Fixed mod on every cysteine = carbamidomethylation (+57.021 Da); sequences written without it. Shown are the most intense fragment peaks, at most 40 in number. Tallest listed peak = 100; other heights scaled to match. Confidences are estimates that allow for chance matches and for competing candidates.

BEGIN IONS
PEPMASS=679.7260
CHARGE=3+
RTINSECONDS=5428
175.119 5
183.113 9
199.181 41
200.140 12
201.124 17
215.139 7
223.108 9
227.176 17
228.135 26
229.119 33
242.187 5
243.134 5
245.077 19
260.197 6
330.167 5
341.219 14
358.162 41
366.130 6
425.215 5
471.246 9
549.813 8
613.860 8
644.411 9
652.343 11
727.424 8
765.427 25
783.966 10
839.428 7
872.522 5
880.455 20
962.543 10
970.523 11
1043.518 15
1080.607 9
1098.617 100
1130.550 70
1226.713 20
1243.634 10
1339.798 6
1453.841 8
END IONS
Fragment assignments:
| m/z | ion |
|---|---|
| 200.140 | int IN-CO |
| 201.124 | a(2) |
| 215.139 | int EI-CO |
| 228.135 | int IN |
| 229.119 | b(2) |
| 242.187 | y(2)-H2O |
| 243.134 | int EI |
| 245.077 | int DE |
| 260.197 | y(2) |
| 330.167 | a(3) |
| 341.219 | int IIN |
| 358.162 | b(3) |
| 471.246 | b(4) |
| 549.813 | y(9)(2+) |
| 613.860 | y(10)(2+) |
| 644.411 | y(5) |
| 727.424 | y(12)(2+) |
| 783.966 | y(13)(2+) |
| 872.522 | y(7) |
| 962.543 | y(16)(2+) |
| 1080.607 | y(9)-H2O |
| 1098.617 | y(9) |
| 1226.713 | y(10) |
| 1339.798 | y(11) |
| 1453.841 | y(12) |
Sequences that fit:
- IDEIINIKPEIDRVEIK	confident, 99%
Modifications: none
Formula: C91H157N23O29
Mass error: +2.2 ppm
Explained intensity: 60%
Cleavages seen: 11 of 16
Organism: Fusobacterium nucleatum
Observed mass: 2036.156 Da
Order taken from the database: P9-E10, I11-D12, R13-E15, I16-K17
Likely co-fragmented peptide: ILSYDLNLYSR, charge 2, m/z 678.86; its peaks: y(1) 175.119, b(2) 227.176, y(3) 425.215, y(5) 652.343, y(6) 765.427, y(7) 880.455, y(8) 1043.518, y(9) 1130.550, y(10) 1243.634

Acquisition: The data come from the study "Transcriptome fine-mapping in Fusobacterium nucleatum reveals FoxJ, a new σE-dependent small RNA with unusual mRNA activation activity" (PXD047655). The sample was sourced from Fusobacterium nucleatum subsp. nucleatum ATCC 23726. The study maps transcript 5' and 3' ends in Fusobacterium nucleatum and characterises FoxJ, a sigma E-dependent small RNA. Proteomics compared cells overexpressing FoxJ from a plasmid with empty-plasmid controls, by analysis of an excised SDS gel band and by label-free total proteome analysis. The sample: strain: ATCC 23726; material: cells; genome: NZ_CP028109.1. Digestion: trypsin. Instrument: Orbitrap Fusion (fragmentation by HCD).